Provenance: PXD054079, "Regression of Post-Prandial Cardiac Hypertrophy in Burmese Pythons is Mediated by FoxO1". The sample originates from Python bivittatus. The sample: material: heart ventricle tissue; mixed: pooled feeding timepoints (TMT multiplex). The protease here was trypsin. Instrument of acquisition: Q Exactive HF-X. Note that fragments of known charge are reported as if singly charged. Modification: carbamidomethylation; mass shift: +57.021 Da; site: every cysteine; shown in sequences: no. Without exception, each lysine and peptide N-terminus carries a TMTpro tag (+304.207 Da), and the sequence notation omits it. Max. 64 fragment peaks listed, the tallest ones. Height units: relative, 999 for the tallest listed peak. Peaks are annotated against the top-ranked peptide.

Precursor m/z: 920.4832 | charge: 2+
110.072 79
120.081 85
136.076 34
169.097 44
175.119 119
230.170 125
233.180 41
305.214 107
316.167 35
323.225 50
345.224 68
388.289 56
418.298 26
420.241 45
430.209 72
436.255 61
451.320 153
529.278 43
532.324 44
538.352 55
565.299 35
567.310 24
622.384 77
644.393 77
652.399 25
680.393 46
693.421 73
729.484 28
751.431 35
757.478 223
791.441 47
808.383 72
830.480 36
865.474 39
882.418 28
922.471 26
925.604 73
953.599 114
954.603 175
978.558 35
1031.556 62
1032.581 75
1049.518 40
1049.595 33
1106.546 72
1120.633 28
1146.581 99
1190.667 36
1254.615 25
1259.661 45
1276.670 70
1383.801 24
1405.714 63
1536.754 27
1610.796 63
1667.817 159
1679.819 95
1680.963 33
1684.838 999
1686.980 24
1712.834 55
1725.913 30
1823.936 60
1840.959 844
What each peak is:
- y1, 175.12
- tag ion, 305.21
- immonium F, 120.08
- y9, 1032.58
- b4, 808.38
- b7, 1106.55
- y3, 345.22
- b1, 436.26
- y7, 791.44
- b6, 1049.52
- b2, 565.30
Rank 1: MENELQGFLEVAR (confidence 0.90)
Mods: only the fixed ones | Calculated monoisotopic mass: 1838.9521 Da | Intensity explained: 14% | Bond coverage: 7 of 12 | From protein: Nuclear mitotic apparatus protein 1 isoform X1 (NUMA1, A0A9F5J818) | Protein positions: 980-992 | Taxon: Python bivittatus | Measured neutral mass: 1838.952 Da